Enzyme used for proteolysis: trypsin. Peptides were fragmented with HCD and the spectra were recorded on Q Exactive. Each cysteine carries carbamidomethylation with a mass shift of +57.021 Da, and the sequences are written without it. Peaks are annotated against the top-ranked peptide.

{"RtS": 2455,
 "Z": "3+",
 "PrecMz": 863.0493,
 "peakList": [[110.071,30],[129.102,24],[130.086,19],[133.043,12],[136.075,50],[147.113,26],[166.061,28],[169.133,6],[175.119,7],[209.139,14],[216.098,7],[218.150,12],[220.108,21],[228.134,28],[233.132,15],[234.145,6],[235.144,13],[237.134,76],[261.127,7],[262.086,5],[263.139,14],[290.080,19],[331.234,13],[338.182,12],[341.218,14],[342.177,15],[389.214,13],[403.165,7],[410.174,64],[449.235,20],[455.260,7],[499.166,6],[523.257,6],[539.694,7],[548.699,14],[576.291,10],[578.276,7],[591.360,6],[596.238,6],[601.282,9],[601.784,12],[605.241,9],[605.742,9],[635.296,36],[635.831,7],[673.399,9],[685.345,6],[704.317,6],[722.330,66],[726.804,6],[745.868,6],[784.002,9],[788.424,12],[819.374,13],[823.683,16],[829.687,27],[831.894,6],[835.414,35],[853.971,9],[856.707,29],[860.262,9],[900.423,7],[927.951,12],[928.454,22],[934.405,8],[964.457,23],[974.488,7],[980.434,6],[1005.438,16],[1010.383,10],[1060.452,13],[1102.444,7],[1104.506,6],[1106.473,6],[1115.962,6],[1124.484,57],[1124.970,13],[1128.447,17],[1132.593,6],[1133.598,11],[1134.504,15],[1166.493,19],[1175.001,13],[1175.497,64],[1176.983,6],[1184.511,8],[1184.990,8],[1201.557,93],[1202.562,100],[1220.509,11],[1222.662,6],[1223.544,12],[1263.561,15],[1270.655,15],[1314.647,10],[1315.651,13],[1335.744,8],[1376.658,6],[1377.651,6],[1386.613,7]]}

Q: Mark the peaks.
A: 147.113 y1+ +K | 234.145 y2+ +S | 449.235 y5+ +GGT | 578.276 y6+ +E | 635.296 y7+ +G | 722.330 y8+ +S | 835.414 y9+ +I | 964.457 y10+ +E | 1124.484 y11+ +C | 1223.544 y12+ +V | 1386.613 y13+ +Y | 228.134 b2+ +IN | 342.177 b3+ +N | 455.260 b4+ +L | 685.345 b6+ +TE | 129.102 y1-H2O+ | 130.086 y1-NH3+ | 704.317 y8-H2O+ | 1106.473 y11-H2O+ | 1184.511 b11-NH3+ | 216.098 int(GGT) | 403.165 int(CEI) | 133.043 C(cam) immonium | 136.075 Y immonium

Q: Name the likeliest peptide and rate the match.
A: INNLTESDQGEYVCEISGEGGTSK (90%)
Likely interfering peptide: YVM(+15.99)LPVADQDQCIR (2+), giving 175.119 y1+ | 263.139 b2+ | 410.174 b3+ | 523.257 b4+ | 576.291 y4+ | 819.374 y6+ | 934.405 y7+ | 1005.438 y8+ | 1104.506 y9+ | 1201.557 y10+ | 1314.647 y11+